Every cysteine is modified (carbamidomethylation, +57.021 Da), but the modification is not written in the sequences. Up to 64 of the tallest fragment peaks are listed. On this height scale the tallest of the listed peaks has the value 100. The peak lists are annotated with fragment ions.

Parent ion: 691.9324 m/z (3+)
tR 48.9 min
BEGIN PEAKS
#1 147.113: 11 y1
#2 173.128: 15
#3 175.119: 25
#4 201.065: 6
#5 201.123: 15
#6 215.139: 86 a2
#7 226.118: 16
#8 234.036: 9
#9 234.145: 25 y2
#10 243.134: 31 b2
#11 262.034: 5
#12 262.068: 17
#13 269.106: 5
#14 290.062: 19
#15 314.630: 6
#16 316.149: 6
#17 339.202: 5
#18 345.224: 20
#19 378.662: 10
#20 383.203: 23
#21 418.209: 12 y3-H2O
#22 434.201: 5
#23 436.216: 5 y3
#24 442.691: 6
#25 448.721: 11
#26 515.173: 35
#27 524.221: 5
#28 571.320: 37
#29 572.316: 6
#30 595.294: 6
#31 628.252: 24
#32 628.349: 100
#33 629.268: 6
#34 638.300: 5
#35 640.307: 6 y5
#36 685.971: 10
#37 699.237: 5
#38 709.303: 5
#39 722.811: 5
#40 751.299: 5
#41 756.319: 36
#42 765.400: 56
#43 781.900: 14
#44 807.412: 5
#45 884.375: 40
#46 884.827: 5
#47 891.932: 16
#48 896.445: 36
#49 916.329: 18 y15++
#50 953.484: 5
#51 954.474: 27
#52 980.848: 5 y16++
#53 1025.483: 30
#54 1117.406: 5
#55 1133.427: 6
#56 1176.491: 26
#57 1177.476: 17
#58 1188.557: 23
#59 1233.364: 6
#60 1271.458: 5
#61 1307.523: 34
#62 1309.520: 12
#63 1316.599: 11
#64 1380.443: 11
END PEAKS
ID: IEGDEEM[+15.9949]HCSDDGFW[+15.9949]SK (toss-up)

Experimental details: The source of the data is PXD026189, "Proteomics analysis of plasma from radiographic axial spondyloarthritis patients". Organism(s): Homo sapiens. The sample: material: depleted plasma; treatment: adalimumab; clinical group: axial spondyloarthritis, non-responder. The sample was digested using trypsin. Measured on Q Exactive HF.